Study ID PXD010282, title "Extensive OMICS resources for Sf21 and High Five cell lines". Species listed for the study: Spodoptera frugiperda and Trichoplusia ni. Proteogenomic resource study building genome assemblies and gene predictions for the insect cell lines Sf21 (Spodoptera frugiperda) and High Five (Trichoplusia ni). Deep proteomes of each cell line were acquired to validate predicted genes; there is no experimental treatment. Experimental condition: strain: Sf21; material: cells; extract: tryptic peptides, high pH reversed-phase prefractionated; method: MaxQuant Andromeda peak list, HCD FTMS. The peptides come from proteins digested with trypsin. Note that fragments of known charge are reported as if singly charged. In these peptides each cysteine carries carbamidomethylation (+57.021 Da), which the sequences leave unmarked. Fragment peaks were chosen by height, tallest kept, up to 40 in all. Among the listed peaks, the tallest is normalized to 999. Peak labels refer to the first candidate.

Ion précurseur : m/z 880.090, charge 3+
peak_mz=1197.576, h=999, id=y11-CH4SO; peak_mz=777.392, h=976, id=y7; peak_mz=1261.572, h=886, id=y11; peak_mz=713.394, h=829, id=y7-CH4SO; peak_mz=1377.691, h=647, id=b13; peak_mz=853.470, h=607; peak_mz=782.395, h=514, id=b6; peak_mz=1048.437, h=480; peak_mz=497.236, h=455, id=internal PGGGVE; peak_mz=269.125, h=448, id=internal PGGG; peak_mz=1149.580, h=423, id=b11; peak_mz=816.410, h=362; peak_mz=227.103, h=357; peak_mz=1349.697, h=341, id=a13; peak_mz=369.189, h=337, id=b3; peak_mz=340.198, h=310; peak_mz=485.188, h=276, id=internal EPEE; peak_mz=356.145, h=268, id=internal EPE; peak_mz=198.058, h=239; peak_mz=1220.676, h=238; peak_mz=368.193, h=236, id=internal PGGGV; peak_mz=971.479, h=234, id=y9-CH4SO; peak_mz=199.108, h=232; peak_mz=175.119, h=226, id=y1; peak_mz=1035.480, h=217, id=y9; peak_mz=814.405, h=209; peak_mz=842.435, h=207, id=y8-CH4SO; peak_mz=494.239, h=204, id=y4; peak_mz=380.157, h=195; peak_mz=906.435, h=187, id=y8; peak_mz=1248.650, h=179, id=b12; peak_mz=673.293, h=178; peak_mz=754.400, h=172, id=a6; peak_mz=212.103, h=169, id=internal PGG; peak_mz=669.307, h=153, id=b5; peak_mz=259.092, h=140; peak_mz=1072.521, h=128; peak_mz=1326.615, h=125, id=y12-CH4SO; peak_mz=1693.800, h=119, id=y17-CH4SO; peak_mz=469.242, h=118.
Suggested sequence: RPDNWIVPGGGVEPEEEPSVTAM(ox)R
Certainty: 90%
PTMs: oxidation on M23; Calculated mass: 2637.2493 Da; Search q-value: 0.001; Source protein: diphosphoinositol-polyphosphate diphosphatase (LOC118272520, A0A2H1VXY9)